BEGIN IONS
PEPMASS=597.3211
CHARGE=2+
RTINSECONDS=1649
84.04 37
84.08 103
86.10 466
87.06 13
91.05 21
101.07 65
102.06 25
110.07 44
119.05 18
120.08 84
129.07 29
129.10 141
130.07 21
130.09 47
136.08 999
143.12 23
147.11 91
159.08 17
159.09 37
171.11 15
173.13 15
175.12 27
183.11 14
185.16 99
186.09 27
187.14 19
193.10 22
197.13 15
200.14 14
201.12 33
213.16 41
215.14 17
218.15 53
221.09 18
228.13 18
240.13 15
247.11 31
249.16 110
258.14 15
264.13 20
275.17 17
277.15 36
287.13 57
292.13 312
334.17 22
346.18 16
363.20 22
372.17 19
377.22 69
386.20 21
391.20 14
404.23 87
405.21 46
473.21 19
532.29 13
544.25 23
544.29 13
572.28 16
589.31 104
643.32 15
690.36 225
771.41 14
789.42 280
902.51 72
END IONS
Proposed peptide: AGYIVTGQWAK
Confidence: firm
Other possibilities: none
Calculated mass: 1192.6241 Da | Mass error: +3.0 ppm | Cleavages seen: 9 of 10 | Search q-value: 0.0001 | Source protein: Phosphoserine aminotransferase (serC, C7GAG2) | Measured neutral mass: 1192.628 Da | Order not fixed by the main ion series: A1-G2
Peak assignments: 136.08 (imm Y); 86.10 (imm L/I); 292.13 (b3); 789.42 (y7); 690.36 (y6); 129.10 (y1-18); 249.16 (internal YI-28); 589.31 (y5); 84.08 (imm K-17); 185.16 (internal IV-28); 147.11 (y1); 404.23 (y3); 902.51 (y8); 377.22 (a4); 101.07 (a2); 287.13 (internal TGQ); 218.15 (y2); 130.09 (y1-17); 405.21 (b4); 213.16 (internal IV); 84.04 (imm Q-17); 159.09 (imm W); 277.15 (internal YI); 201.12 (y2-17); 129.07 (b2); 186.09 (internal GQ); 193.10 (internal GY-28); 334.17 (internal GYI); 386.20 (internal VTGQ); 264.13 (a3); 473.21 (internal TGQW); 372.17 (internal GQW); 221.09 (internal GY); 159.08 (internal TG); 572.28 (y5-17); 258.14 (internal VTG); 240.13 (internal VTG-18); 771.41 (y7-18); 200.14 (y2-18); 532.29 (y4)

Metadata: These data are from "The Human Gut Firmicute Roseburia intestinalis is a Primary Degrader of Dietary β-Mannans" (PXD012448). Species sampled: Roseburia intestinalis L1-82. Protease for the digest: trypsin. How were the spectra acquired? On Q Exactive, using HCD.